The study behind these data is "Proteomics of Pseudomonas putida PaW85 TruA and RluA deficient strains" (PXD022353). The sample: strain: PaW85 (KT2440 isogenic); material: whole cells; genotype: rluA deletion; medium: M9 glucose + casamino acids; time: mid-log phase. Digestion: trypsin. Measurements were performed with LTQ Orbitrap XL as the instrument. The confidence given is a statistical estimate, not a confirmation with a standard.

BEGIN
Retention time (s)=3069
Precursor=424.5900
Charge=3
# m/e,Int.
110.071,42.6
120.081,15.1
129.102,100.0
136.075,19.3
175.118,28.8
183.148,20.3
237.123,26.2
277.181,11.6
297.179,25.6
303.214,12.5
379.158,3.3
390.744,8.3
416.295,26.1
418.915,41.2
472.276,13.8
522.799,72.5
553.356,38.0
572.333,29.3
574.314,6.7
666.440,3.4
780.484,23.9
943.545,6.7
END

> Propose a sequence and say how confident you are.
KVTYNIHIKR
Est. probability: 99%

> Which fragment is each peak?
110.071 imm H
136.075 imm Y
175.118 y1
277.181 y4(2+)
303.214 y2
379.158 int TYN
390.744 y6(2+)
416.295 y3
418.915 p-NH3(3+)
472.276 y7(2+)
522.799 y8(2+)
553.356 y4
572.333 y9(2+)
666.440 y5
780.484 y6
943.545 y7

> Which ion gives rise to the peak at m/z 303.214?
m/z 303.214 is due to y2, that is, the last 2 residues (KR), charge 1+.

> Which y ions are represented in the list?
y1, y2, y3, y4, y5, y6, y7, y8 and y9.

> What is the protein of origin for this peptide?
3-hydroxydecanoyl-[acyl-carrier-protein] dehydratase (fabA, Q88FC4), residues 123 to 132.